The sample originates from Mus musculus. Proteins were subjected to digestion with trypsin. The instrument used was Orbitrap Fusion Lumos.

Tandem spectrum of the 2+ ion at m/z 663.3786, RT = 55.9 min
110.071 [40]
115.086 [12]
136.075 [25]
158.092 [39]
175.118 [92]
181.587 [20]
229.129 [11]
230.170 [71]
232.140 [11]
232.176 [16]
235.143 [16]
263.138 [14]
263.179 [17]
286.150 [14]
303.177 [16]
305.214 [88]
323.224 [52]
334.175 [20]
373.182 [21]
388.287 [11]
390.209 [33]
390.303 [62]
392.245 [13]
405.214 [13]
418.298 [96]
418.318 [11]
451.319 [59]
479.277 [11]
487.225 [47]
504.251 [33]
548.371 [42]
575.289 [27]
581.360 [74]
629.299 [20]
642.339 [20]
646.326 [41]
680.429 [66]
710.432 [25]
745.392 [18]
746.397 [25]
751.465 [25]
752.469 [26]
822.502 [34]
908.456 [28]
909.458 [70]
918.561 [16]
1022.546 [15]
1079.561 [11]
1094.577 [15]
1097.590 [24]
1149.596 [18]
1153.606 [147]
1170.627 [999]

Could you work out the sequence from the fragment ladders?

A neutral mass of 1324.743 Da follows from the precursor at m/z 663.3786 with charge 2+.

y-ion ladder, read starting at the C-terminus, from H2O plus a proton (19.018):
y1 175.118: +156.100 = R
y(n) 303.177: +128.059 = maybe Q, or A + G; order not shown
y(n) 390.209: +87.032 = S
y(n) 504.251: +114.042 = N
y(n) 575.289: +71.038 = A
y(n) 646.326: +71.037 = A
y(n) 745.392: +99.066 = V
y(n) 908.456: +163.064 = Y
How far from the last y ion to MH+? 417.29 = L/I with the terminal +304.21

b series, N-terminal end first, starting from the mass of a proton (1.007):
b1 418.298: +417.291 = L/I with the terminal +304.21
b2 581.360: +163.062 = Y
b3 680.429: +99.069 = V
b4 751.465: +71.036 = A
b5 822.502: +71.037 = A

What the steps support is [TMTpro]-LYVAANS(128.059 Da)R; they leave the rest open. Each L may be isoleucine.

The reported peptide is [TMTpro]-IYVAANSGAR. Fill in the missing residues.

The gap of 128.059 is GA, calculated 128.059.
Whole peptide: calculated 1324.742 Da, measured 1324.743.

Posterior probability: 99%
Ions assigned:
  136.075 immonium Y
  158.092 y1-NH3
  175.118 y1
  229.129 y2-NH3
  286.150 y3-NH3
  303.177 y3
  305.214 whole tag
  334.175 internal YVA
  373.182 y4-NH3
  390.209 y4
  390.303 a1
  405.214 internal YVAA
  418.298 b1
  487.225 y5-NH3
  504.251 y5
  575.289 y6
  581.360 b2
  629.299 y7-NH3
  646.326 y7
  680.429 b3
  745.392 y8
  751.465 b4
  822.502 b5
  908.456 y9